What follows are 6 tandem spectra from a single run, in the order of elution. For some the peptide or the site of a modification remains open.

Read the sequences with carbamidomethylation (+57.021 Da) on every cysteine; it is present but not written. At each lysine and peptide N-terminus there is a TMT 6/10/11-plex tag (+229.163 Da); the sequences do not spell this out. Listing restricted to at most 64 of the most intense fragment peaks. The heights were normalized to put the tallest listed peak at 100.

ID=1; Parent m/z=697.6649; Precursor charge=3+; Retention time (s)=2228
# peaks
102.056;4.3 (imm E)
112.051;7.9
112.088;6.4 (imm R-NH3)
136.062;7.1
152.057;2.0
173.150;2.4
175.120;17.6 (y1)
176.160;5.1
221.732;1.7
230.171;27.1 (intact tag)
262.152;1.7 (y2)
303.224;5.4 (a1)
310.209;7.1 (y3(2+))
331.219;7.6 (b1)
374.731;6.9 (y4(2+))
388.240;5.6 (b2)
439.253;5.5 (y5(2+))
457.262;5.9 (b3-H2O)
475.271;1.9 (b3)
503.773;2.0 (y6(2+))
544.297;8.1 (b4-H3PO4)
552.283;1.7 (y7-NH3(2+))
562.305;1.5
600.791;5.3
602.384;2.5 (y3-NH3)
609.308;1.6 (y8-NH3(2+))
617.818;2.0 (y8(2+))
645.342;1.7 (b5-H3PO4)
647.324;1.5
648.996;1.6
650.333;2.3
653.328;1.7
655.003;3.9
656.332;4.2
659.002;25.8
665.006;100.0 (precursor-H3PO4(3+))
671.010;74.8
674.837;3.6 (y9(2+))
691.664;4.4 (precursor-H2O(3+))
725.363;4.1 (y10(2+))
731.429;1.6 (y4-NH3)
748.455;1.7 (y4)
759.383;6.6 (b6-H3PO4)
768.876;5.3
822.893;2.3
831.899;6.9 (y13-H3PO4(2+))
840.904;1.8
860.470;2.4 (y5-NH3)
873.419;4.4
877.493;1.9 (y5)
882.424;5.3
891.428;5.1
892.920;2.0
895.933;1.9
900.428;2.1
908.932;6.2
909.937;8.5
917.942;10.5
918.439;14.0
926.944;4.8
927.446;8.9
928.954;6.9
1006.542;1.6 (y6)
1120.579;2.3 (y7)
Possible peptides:
  TGSS(ph)TNNNEEEKSR	uncertain, 40%
  TGS(ph)STNNNEEEKSR	outside chance, 35%
  TGSST(ph)NNNEEEKSR	outside chance, 20%
From protein: Gamma-aminobutyric acid type B receptor subunit 1 (Gabbr1, Q9WV18)
Species: Mus musculus
Neutral mass: 2089.973 Da

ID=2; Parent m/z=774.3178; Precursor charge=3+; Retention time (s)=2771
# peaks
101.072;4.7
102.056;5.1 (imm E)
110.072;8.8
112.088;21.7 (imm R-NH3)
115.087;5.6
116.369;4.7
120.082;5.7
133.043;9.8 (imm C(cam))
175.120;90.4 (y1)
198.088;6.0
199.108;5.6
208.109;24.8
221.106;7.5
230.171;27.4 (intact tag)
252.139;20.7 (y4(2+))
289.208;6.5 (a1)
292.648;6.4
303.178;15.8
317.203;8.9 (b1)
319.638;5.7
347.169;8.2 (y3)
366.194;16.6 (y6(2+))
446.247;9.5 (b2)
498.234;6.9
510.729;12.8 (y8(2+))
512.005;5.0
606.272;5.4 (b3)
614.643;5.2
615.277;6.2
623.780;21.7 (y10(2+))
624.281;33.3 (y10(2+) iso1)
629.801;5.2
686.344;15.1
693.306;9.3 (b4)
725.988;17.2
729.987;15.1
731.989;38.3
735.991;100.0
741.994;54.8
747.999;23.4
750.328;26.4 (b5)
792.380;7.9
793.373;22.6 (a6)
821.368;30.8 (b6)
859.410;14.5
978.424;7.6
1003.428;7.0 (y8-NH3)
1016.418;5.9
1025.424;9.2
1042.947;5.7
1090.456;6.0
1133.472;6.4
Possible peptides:
  SECSGASS(ph)PECEVERGDR	favoured, 80%
  SECSGAS(ph)SPECEVERGDR	outside chance, 20%
From protein: SH3 domain-binding protein 5 (Sh3bp5, Q9Z131)
Species: Mus musculus
Neutral mass: 2319.932 Da

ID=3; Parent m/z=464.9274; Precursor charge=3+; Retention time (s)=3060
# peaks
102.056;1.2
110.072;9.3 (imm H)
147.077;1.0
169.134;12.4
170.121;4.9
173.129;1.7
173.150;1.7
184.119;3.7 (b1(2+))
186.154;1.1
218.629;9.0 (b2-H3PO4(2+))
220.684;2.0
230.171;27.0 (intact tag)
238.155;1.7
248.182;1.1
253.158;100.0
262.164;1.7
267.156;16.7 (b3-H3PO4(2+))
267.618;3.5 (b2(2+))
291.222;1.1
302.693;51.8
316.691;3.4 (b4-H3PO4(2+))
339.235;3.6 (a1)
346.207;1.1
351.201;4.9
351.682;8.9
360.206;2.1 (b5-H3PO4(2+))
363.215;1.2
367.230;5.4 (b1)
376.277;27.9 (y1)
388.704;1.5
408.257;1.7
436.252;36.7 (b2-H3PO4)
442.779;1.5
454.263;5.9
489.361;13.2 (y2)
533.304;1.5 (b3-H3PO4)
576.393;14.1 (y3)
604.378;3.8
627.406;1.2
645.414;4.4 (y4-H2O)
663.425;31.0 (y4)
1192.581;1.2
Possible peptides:
  HS(ph)PVSSLK	secure, 99%
PTMs: phosphorylation on S2
From protein: Ankyrin-2 (Ank2, Q8C8R3)
Species: Mus musculus
Neutral mass: 1391.760 Da

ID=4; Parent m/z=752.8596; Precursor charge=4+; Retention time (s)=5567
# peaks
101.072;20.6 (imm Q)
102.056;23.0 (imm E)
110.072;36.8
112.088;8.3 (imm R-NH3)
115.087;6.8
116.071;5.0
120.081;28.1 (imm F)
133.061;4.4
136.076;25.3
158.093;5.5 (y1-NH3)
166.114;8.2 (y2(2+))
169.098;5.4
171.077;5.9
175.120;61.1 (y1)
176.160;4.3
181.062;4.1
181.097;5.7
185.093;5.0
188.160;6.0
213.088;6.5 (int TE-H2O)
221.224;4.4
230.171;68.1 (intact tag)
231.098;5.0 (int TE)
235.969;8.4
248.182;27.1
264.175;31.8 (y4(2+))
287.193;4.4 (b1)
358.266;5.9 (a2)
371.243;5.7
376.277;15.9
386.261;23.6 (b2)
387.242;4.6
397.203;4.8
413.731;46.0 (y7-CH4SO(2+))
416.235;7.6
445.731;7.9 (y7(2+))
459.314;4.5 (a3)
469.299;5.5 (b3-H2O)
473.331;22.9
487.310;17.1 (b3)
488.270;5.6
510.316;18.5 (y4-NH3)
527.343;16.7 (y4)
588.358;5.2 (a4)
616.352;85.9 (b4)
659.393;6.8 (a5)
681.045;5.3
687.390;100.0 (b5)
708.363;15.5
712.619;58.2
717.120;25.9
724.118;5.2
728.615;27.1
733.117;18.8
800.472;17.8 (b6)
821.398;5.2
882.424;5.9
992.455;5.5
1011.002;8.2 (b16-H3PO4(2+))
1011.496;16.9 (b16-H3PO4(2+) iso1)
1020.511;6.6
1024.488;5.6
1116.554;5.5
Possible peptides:
  GVTEAIQNFSFRS(ph)QEDM(ox)SEPVRR	uncertain, 45%
  GVTEAIQNFS(ph)FRSQEDM(ox)SEPVRR	uncertain, 40%
  anything else	outside chance, 15%
From protein: CLIP-associating protein 2 (Clasp2, Q8BRT1)
Species: Mus musculus
Neutral mass: 3007.409 Da

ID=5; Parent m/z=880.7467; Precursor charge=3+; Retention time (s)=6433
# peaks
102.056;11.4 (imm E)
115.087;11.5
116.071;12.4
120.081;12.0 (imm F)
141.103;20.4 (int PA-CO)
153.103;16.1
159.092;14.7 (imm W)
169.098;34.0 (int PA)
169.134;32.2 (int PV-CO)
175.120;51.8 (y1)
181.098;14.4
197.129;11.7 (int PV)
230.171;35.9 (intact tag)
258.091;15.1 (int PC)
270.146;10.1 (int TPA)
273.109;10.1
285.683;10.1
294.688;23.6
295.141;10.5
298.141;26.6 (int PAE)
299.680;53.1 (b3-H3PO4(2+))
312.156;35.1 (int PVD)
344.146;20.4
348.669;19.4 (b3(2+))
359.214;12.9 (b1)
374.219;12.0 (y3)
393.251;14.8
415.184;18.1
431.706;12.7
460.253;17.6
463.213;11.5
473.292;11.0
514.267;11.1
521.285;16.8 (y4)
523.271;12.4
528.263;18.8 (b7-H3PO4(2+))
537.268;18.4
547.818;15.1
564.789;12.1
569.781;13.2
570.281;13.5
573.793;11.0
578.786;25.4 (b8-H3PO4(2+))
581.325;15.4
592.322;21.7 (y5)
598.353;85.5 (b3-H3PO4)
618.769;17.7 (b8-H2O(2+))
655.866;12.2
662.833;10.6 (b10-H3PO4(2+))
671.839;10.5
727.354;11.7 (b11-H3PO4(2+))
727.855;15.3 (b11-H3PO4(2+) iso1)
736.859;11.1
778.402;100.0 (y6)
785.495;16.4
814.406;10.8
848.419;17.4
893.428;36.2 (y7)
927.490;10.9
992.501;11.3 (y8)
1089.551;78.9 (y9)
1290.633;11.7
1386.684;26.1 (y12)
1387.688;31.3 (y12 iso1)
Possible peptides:
  ERT(ph)PCAETPAEPVDWAFAQR	secure, 98%
PTMs: phosphorylation on T3
From protein: Kinesin-like protein KIF1A (Kif1a, P33173)
Species: Mus musculus
Neutral mass: 2639.218 Da

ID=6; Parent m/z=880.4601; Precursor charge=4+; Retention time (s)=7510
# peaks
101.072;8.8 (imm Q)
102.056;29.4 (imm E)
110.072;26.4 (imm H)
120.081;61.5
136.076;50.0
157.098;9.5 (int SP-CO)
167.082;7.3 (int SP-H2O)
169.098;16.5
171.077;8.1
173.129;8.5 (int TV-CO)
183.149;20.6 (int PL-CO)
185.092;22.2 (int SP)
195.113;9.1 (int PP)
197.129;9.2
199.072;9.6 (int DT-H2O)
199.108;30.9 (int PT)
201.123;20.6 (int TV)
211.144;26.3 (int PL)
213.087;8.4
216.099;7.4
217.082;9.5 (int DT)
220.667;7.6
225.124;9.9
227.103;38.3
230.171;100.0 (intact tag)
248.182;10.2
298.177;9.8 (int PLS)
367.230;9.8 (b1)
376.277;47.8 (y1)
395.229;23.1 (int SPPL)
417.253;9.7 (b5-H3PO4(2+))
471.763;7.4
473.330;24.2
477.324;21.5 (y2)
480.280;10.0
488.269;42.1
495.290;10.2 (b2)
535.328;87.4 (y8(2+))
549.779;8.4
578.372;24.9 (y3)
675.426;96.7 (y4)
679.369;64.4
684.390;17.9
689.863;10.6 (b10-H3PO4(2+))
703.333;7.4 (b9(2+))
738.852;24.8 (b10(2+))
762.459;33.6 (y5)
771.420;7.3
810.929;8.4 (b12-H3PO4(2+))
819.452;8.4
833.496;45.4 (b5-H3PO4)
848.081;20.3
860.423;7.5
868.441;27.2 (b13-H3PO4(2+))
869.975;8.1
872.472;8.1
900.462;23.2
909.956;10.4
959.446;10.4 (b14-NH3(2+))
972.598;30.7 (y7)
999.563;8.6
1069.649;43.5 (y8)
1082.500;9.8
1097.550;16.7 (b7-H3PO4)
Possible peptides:
  HQVRT(ph)PS(ph)PLALEDTVELSSPPLSPTTK	secure, 99%
PTMs: phosphorylation on T5 and phosphorylation on S7
From protein: Lymphocyte-specific protein 1 (Lsp1, P19973)
Species: Mus musculus
Neutral mass: 3517.811 Da

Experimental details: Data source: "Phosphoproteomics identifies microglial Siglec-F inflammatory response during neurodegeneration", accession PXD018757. organism=Mus musculus. Recorded for this sample: method: TMT labelled, phosphopeptide enrichment, LC-MS/MS. The protease here was trypsin. Peptides were fragmented with HCD.